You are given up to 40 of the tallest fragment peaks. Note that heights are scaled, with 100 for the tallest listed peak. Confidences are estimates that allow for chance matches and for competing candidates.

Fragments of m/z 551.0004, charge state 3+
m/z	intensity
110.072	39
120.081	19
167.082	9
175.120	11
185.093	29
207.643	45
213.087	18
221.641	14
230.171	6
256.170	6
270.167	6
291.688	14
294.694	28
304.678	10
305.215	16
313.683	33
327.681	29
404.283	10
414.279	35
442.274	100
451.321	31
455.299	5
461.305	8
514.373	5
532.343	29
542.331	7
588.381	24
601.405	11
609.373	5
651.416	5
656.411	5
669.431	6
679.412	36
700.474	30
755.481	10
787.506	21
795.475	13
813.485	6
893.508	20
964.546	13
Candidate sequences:
* (tmtpro)-VGAFVDAVHK(tmtpro) (99%)
Calculated mass: 1649.9750 Da
Cleavages seen: 8 of 9
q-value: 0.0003
From protein: Uroporphyrinogen decarboxylase (Urod, P70697)
Protein positions: 350-359
Species: Mus musculus
Order not fixed by the main ion series: V5-D6
Peak labels:
110.072	39	Imm-H
120.081	19	Imm-F
167.082	9	?
175.120	11	?
185.093	29	?
207.643	45	?
213.087	18	?
221.641	14	?
230.171	6	?
256.170	6	?
270.167	6	?
291.688	14	?
294.694	28	y2++
304.678	10	?
305.215	16	intact tag
313.683	33	?
327.681	29	?
404.283	10	b1
414.279	35	?
442.274	100	?
451.321	31	y1
455.299	5	?
461.305	8	b2
514.373	5	?
532.343	29	b3
542.331	7	?
588.381	24	y2
601.405	11	?
609.373	5	?
651.416	5	a4
656.411	5	?
669.431	6	?
679.412	36	b4
700.474	30	?
755.481	10	?
787.506	21	?
795.475	13	?
813.485	6	?
893.508	20	b6
964.546	13	b7

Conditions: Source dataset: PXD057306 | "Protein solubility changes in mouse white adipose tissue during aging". The biological material was derived from Mus musculus. The study examines how protein solubility (the insoluble proteome) changes in mouse white adipose tissue with aging. Soluble and insoluble tissue fractions were labeled with 18-plex TMT, pooled into one mix, and analyzed as a series of basic pH reverse phase fractions. Experimental condition: run type: fraction series; material: white adipose tissue; fraction: basic pH reverse phase fraction 40. The digestion used trypsin. Instrument = Q Exactive HF; fragmentation = HCD.